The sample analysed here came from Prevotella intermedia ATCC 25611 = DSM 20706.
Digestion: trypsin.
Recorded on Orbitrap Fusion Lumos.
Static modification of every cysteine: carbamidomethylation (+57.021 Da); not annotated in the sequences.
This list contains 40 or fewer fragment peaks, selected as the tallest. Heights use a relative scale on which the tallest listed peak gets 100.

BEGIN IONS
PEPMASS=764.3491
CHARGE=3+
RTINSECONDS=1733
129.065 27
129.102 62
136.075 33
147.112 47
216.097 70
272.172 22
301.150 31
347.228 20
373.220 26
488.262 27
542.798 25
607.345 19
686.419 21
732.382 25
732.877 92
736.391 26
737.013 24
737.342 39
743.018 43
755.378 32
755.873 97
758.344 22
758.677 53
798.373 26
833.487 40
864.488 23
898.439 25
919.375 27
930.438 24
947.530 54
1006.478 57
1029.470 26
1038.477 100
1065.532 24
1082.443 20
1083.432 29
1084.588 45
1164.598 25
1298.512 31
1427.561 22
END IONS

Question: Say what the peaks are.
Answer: 147.112 [y1], 347.228 [y3], 607.345 [y5], 736.391 [y6], 864.488 [y7], 930.438 [y15++], 1038.477 [y17++], 216.097 [b2], 919.375 [b8], 1082.443 [b9], 1298.512 [b11], 1427.561 [b12], 129.102 [y1-H2O], 488.262 [y8-H2O++], 898.439 [y15-CH4SO++], 1006.478 [y17-CH4SO++], 1029.470 [y17-H2O++], 743.018 [prec-CH4SO+++], 758.344 [prec-H2O+++], 758.677 [prec-NH3+++], 136.075 [imm(Y)]

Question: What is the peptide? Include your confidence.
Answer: TNSESDREYTN(deam)EKELM(ox)SLK - 0.95

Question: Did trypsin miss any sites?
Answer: After R7 and K13; 2 in total.

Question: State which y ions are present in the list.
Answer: y1, y3, y5, y6, y7, y15 and y17.

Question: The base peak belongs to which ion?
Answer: The peak at m/z 1038.477 is the ion y17++, which here means the last 17 residues (SESDREYTNEKELMSLK), charge 2+.

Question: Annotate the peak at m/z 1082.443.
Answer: The peak at m/z 1082.443 is the ion b9, which here means the first 9 residues (TNSESDREY), charge 1+.